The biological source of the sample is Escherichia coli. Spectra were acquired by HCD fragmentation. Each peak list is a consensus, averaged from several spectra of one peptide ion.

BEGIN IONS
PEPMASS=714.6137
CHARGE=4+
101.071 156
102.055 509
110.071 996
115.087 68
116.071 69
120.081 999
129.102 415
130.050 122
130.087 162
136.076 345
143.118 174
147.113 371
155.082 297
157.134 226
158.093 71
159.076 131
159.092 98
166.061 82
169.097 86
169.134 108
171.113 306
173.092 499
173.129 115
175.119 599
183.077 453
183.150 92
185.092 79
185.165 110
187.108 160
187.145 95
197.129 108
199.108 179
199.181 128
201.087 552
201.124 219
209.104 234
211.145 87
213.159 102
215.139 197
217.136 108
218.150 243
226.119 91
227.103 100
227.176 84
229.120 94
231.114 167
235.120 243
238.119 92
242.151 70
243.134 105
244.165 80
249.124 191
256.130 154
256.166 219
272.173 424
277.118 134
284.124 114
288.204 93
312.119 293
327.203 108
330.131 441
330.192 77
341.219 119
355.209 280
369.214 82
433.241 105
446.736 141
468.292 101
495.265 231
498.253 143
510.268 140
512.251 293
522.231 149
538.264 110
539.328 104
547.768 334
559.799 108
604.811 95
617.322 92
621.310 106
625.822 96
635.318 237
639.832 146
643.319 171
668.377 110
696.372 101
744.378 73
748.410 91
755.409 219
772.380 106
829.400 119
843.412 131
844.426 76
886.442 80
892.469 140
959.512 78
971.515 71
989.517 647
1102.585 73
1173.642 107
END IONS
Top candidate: EAEFPTGIMLQQHAIAIPHCEAIHAK
Conf.: very likely
Mods: none; Formula: C127H199N35O36S2; Monoisotopic mass: 2854.4258 Da; Bonds covered: 9 of 25
Ion assignments: 101.071 is imm Q | 102.055 is a(1) | 110.071 is imm H | 120.081 is imm F | 129.102 is y(1)-H2O | 130.087 is y(1)-NH3 | 147.113 is y(1) | 173.092 is a(2) | 183.077 is b(2)-H2O | 201.087 is b(2) | 201.124 is y(2)-NH3 | 218.150 is y(2) | 238.119 is internal-PTG-H2O | 256.130 is internal-PTG | 256.166 is internal-AIA | 312.119 is b(3)-H2O | 330.131 is b(3) | 355.209 is y(3) | 369.214 is internal-PTGI | 468.292 is y(4) | 539.328 is y(5) | 559.799 is y(10)²⁺ | 668.377 is y(6)